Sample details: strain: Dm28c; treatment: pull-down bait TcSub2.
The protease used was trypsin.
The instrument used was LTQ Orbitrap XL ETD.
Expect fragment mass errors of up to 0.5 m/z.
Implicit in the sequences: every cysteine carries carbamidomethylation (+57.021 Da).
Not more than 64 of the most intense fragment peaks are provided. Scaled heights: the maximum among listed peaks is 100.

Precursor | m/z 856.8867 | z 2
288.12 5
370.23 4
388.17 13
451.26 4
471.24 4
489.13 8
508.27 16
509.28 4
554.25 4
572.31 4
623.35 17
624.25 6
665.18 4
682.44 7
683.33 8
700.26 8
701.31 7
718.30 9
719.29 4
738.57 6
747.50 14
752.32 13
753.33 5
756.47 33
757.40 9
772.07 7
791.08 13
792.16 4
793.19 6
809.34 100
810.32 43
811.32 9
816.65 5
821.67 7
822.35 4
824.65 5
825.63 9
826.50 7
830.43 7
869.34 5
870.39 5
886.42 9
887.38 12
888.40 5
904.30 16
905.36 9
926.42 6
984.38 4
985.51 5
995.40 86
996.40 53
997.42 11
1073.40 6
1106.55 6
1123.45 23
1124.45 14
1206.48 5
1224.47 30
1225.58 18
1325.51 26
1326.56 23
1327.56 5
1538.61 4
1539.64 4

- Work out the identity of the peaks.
  288.12 y2 +IR; 451.26 y3 +Y; 508.27 y4 +G; 623.35 y5 +D; 752.32 y6 +E; 809.34 y7 +G; 995.40 y8 +W; 1123.45 y9 +Q; 1224.47 y10 +T; 1325.51 y11 +T; 756.47 y12²⁺ +W; 388.17 b3 +NSW; 489.13 b4 +T; 718.30 b6 +TQ; 904.30 b7 +W; 1538.61 b13; 1206.48 y10-H2O; 747.50 y12-H2O²⁺; 370.23 b3-H2O; 471.24 b4-H2O; 572.31 b5-H2O; 700.26 b6-H2O; 886.42 b7-H2O; 887.38 b7-NH3; 1073.40 b9-NH3; 509.28 y4 13C; 624.25 y5 13C; 719.29 b6 13C; 753.33 y6 13C; 810.32 y7 13C; 888.40 b7-NH3 13C; 905.36 b7 13C; 996.40 y8 13C; 1124.45 y9 13C; 1225.58 y10 13C; 1326.56 y11 13C; 1539.64 b13 13C

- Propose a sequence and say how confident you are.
  NSWTTQWGEDGYIR
ID confidence: 99%

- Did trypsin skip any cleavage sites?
  No site was missed.

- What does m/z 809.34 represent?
  The ion at m/z 809.34 is y7, corresponding to the last 7 residues (GEDGYIR), charge 1+.